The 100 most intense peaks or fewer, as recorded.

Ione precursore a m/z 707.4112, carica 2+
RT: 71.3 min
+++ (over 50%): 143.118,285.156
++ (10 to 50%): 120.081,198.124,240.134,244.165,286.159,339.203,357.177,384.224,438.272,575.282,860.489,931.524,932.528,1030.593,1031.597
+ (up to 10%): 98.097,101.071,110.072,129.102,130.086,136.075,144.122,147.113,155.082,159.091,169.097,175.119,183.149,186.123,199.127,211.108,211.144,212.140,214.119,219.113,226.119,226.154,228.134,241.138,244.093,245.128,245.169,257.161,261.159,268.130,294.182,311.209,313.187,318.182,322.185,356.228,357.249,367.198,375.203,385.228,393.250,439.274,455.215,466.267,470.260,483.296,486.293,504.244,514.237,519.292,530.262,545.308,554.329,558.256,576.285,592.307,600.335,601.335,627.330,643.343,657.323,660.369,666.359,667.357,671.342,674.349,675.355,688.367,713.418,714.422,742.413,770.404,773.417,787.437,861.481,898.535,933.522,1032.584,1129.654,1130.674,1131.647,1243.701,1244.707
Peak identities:
147.113	y1+ +K
244.165	y2+ +P
357.249	y3+ +L
486.293	y4+ +E
600.335	y5+ +N
713.418	y6+ +L
860.489	y7+ +F
931.524	y8+ +A
466.267	y8++
1030.593	y9+ +V
1129.654	y10+ +V
1243.701	y11+ +N
285.156	b2+ +(cam)-LN
384.224	b3+ +V
483.296	b4+ +V
554.329	b5+ +A
129.102	y1-H2O+
130.086	y1-NH3+
226.154	y2-H2O+
268.130	b2-NH3+
367.198	b3-NH3+
143.118	a1+
257.161	a2+
356.228	a3+
183.149	int(LP-CO)
186.123	int(NV-CO)
211.144	int(LP)
214.119	int(NV)
219.113	int(AF)
228.134	int(LN)
244.093	int(NE)
261.159	int(FL)
313.187	int(NVV)
318.182	int(VAF)
357.177	int(LNE)
375.203	int(FLN)
470.260	int(LNEL)
504.244	int(FLNE)
120.081	immonium F
144.122	a1+ M+1
245.169	y2+ M+1
286.159	b2+ M+1
385.228	b3+ M+1
601.335	y5+ M+1
714.422	y6+ M+1
932.528	y8+ M+1
1031.597	y9+ M+1
1244.707	y11+ M+1
Ranked matches: {"(cam)-LNVVAFLNELPK": "probable"}
Modified residues: carbamidomethylation on the N-terminus; Formula: C66H108N16O18; Monoisotopic mass: 1412.8028 Da; Explained intensity: 68%; Bonds covered: 11 of 11; Taxon: Homo sapiens

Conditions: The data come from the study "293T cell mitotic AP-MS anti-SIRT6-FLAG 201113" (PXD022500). The biological material was derived from Homo sapiens. Sample conditions: strain: HEK293T; material: cells; treatment: paclitaxel (mitotic arrest); time: mitosis; medium: DMEM with 10% fetal bovine serum; extract: anti-FLAG immunoprecipitation, in-gel digest. enzyme=trypsin. The peptide ions were fragmented by HCD; the mass spectrometer was Q Exactive HF.